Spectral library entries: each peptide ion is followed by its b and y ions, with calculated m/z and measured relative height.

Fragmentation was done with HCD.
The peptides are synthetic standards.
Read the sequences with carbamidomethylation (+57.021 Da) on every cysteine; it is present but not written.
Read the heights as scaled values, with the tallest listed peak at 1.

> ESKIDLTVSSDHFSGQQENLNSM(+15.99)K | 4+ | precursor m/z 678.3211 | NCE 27
peak 147.1128 / 0.13 y1
peak 294.1482 / 0.09 y2
peak 304.6573 / 0.06 y5++
peak 345.1768 / 0.06 b3
peak 361.6787 / 0.06 y6++
peak 381.1802 / 0.31 y3
peak 394.2134 / 0.11 b7++
peak 443.7477 / 0.06 b8++
peak 458.2609 / 0.06 b4
peak 487.2637 / 0.09 b9++
peak 490.2293 / 0.14 y8++
peak 495.2232 / 0.80 y4
peak 573.2878 / 0.11 b5
peak 577.9443 / 0.10 b16+++
peak 608.3073 / 0.54 y5
peak 620.6305 / 0.09 b17+++
peak 656.8226 / 0.11 b12++
peak 663.6447 / 0.10 b18+++
peak 686.3719 / 0.19 b6
peak 722.3502 / 1.00 y6
peak 730.3568 / 0.09 b13++
peak 739.3537 / 0.13 b20+++
peak 773.8728 / 0.18 b14++
peak 787.4196 / 0.38 b7
peak 802.3835 / 0.47 b15++
peak 851.3928 / 0.64 y7
peak 866.4128 / 0.94 b16++
peak 886.4880 / 0.07 b8
peak 912.8945 / 0.30 y16++
peak 930.4421 / 0.35 b17++
peak 962.4287 / 0.25 y17++
peak 979.4513 / 0.14 y8
peak 994.9634 / 0.10 b18++
peak 1051.9849 / 0.06 b19++

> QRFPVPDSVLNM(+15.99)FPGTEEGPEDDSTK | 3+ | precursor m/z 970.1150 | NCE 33
peak 147.1128 / 0.14 y1
peak 248.1605 / 0.07 y2
peak 285.1670 / 0.14 b2
peak 335.1925 / 0.19 y3
peak 363.2083 / 0.11 b6++
peak 396.1745 / 0.04 y7++
peak 432.2354 / 0.09 b3
peak 450.2195 / 0.16 y4
peak 464.2378 / 0.15 b8++
peak 513.7720 / 0.17 b9++
peak 565.2464 / 0.17 y5
peak 570.3140 / 0.12 b10++
peak 627.3355 / 0.19 b11++
peak 628.3566 / 1.00 b5
peak 681.2888 / 0.46 y13++
peak 700.8532 / 0.20 b12++
peak 754.8230 / 0.08 y14++
peak 791.3417 / 0.26 y7
peak 840.4363 / 0.23 b7
peak 848.3632 / 0.59 y8
peak 927.4683 / 0.16 b8
peak 977.4058 / 0.24 y9
peak 1026.5367 / 0.29 b9
peak 1106.4484 / 0.15 y10
peak 1139.6207 / 0.19 b10
peak 1207.4961 / 0.07 y11
peak 1253.6637 / 0.12 b11
peak 1264.5176 / 0.19 y12
peak 1361.5703 / 0.87 y13
peak 1508.6387 / 0.10 y14

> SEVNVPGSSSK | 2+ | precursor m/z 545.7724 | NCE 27
peak 147.1128 / 0.01 y1
peak 217.0819 / 0.46 b2
peak 234.1448 / 0.01 y2
peak 281.6452 / 0.01 y6++
peak 316.1503 / 0.10 b3
peak 321.1768 / 0.01 y3
peak 331.1794 / 0.01 y7++
peak 408.2089 / 0.01 y4
peak 430.1932 / 0.13 b4
peak 437.7351 / 0.05 y9++
peak 465.2303 / 0.04 y5
peak 529.2617 / 0.13 b5
peak 562.2831 / 1.00 y6
peak 626.3144 / 0.01 b6
peak 661.3515 / 0.15 y7
peak 775.3945 / 0.35 y8
peak 874.4629 / 0.26 y9
peak 944.4319 / 0.01 b10

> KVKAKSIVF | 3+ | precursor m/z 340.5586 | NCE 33
peak 166.0863 / 1.00 y1
peak 228.1707 / 0.09 b2
peak 321.7185 / 0.05 b6++
peak 378.2605 / 0.07 b7++
peak 427.3027 / 0.10 b4
peak 555.3977 / 0.08 b5
peak 642.4297 / 0.10 b6
peak 755.5138 / 0.06 b7

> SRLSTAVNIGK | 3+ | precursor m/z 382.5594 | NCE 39
peak 147.1128 / 0.65 y1
peak 159.1128 / 0.03 y3++
peak 204.1343 / 1.00 y2
peak 222.6319 / 0.03 b4++
peak 244.1404 / 0.41 b2
peak 317.2183 / 0.33 y3
peak 357.2245 / 0.15 b3
peak 431.2613 / 0.36 y4
peak 444.2565 / 0.15 b4
peak 530.3297 / 0.14 y5
peak 545.3042 / 0.29 b5
peak 601.3668 / 0.06 y6
peak 616.3413 / 0.41 b6

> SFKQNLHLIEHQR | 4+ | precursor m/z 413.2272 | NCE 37
peak 175.1190 / 0.68 y1
peak 220.6219 / 0.25 y3++
peak 235.1077 / 0.07 b2
peak 285.1432 / 0.03 y4++
peak 303.1775 / 0.61 y2
peak 311.5069 / 0.08 y7+++
peak 341.6852 / 0.12 y5++
peak 363.2027 / 0.03 b3
peak 398.2272 / 0.09 y6++
peak 404.2242 / 0.04 b10+++
peak 428.2272 / 0.08 b7++
peak 440.2365 / 0.87 y3
peak 466.7567 / 0.25 y7++
peak 472.6004 / 0.02 y11+++
peak 484.7693 / 0.03 b8++
peak 491.2613 / 0.07 b4
peak 523.2987 / 0.03 y8++
peak 569.2791 / 1.00 y4
peak 580.3202 / 0.03 y9++
peak 605.3042 / 0.09 b5
peak 644.3495 / 0.02 y10++
peak 682.3631 / 0.97 y5
peak 718.3882 / 0.05 b6
peak 795.4471 / 0.63 y6
peak 855.4471 / 0.03 b7
peak 932.5061 / 0.16 y7
peak 1045.5901 / 0.03 y8
peak 1159.6331 / 0.01 y9

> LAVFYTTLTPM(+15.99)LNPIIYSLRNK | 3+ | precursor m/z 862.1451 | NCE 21
peak 147.1128 / 0.06 y1
peak 185.1284 / 0.29 b2
peak 284.1969 / 0.31 b3
peak 431.2653 / 0.17 b4
peak 594.3286 / 0.17 b5
peak 695.3763 / 0.10 b6
peak 780.4363 / 0.08 y6
peak 787.9398 / 0.94 y13++
peak 796.4240 / 0.11 b7
peak 838.4636 / 1.00 y14++
peak 895.0057 / 0.39 y15++
peak 909.5081 / 0.11 b8
peak 945.5295 / 0.33 y16++
peak 996.0533 / 0.63 y17++
peak 1010.5557 / 0.11 b9
peak 1077.5850 / 0.46 y18++
peak 1151.1193 / 0.29 y19++

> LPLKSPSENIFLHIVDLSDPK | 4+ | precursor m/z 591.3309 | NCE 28
peak 147.1128 / 0.06 y1
peak 211.1441 / 0.09 b2
peak 244.1656 / 1.00 y2
peak 483.7664 / 0.06 b9++
peak 492.9452 / 0.06 b13+++
peak 512.2771 / 0.04 y9++
peak 559.3086 / 0.05 y5
peak 602.0049 / 0.12 b16+++
peak 642.3533 / 0.16 y11++
peak 674.3356 / 0.06 y6
peak 680.3651 / 0.09 y18+++
peak 698.8954 / 0.04 y12++
peak 707.0527 / 0.05 b19+++
peak 718.0598 / 0.13 y19+++
peak 738.9141 / 0.06 b13++
peak 750.4107 / 0.54 y20+++
peak 773.4039 / 0.13 y7
peak 844.9904 / 0.07 b15++
peak 852.4825 / 0.04 b8
peak 902.5038 / 0.17 b16++
peak 912.4805 / 0.07 y16++
peak 955.9965 / 0.08 y17++
peak 966.5255 / 0.06 b9
peak 1020.0440 / 0.04 y18++

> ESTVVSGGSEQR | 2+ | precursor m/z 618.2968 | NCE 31
peak 175.1190 / 0.06 y1
peak 217.0819 / 0.09 b2
peak 303.1775 / 0.05 y2
peak 318.1296 / 0.11 b3
peak 410.2014 / 0.02 y8++
peak 417.1980 / 0.14 b4
peak 432.2201 / 0.03 y3
peak 516.2664 / 0.05 b5
peak 519.2521 / 0.04 y4
peak 576.2736 / 0.06 y5
peak 633.2951 / 0.29 y6
peak 660.3199 / 0.03 b7
peak 720.3271 / 1.00 y7
peak 819.3955 / 0.72 y8
peak 918.4639 / 0.10 y9
peak 1019.5116 / 0.06 y10

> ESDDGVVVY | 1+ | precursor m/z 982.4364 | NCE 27
peak 182.0812 / 0.02 y1
peak 217.0819 / 0.01 b2
peak 281.1496 / 0.05 y2
peak 332.1089 / 0.05 b3
peak 380.2180 / 0.04 y3
peak 447.1358 / 0.11 b4
peak 504.1573 / 0.13 b5
peak 536.3079 / 0.01 y5
peak 603.2256 / 0.91 b6
peak 702.2941 / 1.00 b7
peak 801.3625 / 0.44 b8

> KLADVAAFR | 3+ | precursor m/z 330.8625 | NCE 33
peak 175.1190 / 0.81 y1
peak 242.1863 / 0.05 b2
peak 313.2234 / 0.16 b3
peak 322.1874 / 0.51 y2
peak 393.2245 / 1.00 y3
peak 428.2504 / 0.46 b4
peak 464.2616 / 0.47 y4
peak 527.3188 / 0.21 b5
peak 598.3559 / 0.02 b6

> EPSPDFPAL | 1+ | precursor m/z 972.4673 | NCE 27
peak 203.1390 / 0.05 y2
peak 300.1918 / 1.00 y3
peak 314.1347 / 0.04 b3
peak 411.1874 / 0.03 b4
peak 447.2602 / 0.37 y4
peak 526.2144 / 0.10 b5
peak 659.3399 / 0.59 y6
peak 673.2828 / 0.70 b6
peak 746.3719 / 0.15 y7
peak 770.3356 / 0.04 b7
peak 841.3727 / 0.11 b8
peak 843.4247 / 0.07 y8

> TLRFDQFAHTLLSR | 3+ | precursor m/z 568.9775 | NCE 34
peak 175.1190 / 0.16 y1
peak 215.1390 / 0.08 b2
peak 262.1510 / 0.07 y2
peak 317.1714 / 0.01 b5++
peak 363.7165 / 0.41 y6++
peak 371.2401 / 0.05 b3
peak 375.2350 / 0.16 y3
peak 381.2007 / 0.11 b6++
peak 399.2350 / 0.07 y7++
peak 454.7349 / 0.06 b7++
peak 472.7693 / 0.04 y8++
peak 488.3191 / 0.41 y4
peak 490.2534 / 0.03 b8++
peak 518.3085 / 0.02 b4
peak 536.7985 / 0.06 y9++
peak 558.7829 / 0.19 b9++
peak 589.3668 / 1.00 y5
peak 594.3120 / 0.02 y10++
peak 609.3067 / 0.15 b10++
peak 633.3355 / 0.36 b5
peak 665.8488 / 0.04 b11++
peak 667.8462 / 0.03 y11++
peak 722.3908 / 0.02 b12++
peak 726.4257 / 0.49 y6
peak 745.8968 / 0.02 y12++
peak 761.3940 / 0.43 b6
peak 797.4628 / 0.16 y7
peak 908.4625 / 0.19 b7
peak 944.5312 / 0.03 y8
peak 979.4996 / 0.49 b8
peak 1116.5585 / 0.01 b9